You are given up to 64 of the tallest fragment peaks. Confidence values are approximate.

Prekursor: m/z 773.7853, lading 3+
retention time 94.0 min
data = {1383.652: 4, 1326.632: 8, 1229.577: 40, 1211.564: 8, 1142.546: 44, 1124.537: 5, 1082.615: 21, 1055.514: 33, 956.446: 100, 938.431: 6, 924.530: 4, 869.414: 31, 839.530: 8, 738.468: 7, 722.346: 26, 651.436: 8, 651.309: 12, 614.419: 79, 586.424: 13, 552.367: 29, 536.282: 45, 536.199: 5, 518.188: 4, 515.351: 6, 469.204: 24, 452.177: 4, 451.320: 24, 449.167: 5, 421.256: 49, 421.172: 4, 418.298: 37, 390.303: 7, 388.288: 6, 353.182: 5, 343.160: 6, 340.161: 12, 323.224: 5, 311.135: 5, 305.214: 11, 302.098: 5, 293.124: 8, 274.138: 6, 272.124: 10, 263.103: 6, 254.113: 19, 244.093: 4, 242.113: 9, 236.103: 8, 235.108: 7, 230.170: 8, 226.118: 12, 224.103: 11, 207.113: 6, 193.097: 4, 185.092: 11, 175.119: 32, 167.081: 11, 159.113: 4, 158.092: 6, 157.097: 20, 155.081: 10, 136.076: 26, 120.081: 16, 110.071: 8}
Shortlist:
1) [TMTpro]-LPVPQNEVITDASVTK[TMTpro]: very high
Molecular formula: C91[13C]14H177N21[15N]4O32
Mass error: -0.1 ppm
Share of listed intensity explained: 33%
Precursor neutral mass: 2318.334 Da
Annotation: 305.214: cleaved tag; 340.161: PQN internal; 343.160: NEV internal; 390.303: a1; 418.298: b1; 451.320: y1; 469.204: PQNE internal; 515.351: b2; 536.282: PVPQN internal; 552.367: y2; 586.424: a3; 614.419: b3; 651.436: y3; 738.468: y4; 839.530: b5; 924.530: y6; 1082.615: b7

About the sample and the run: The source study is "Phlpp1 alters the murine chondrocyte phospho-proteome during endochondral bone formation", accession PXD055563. This one is from Mus musculus. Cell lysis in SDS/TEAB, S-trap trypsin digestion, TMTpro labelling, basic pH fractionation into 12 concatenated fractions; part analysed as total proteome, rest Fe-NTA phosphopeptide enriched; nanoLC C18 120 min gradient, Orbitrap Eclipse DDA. Conditions of this sample: material: chondrocytes; extract: total protein (unenriched); fraction: 07. The enzyme used for digestion was trypsin.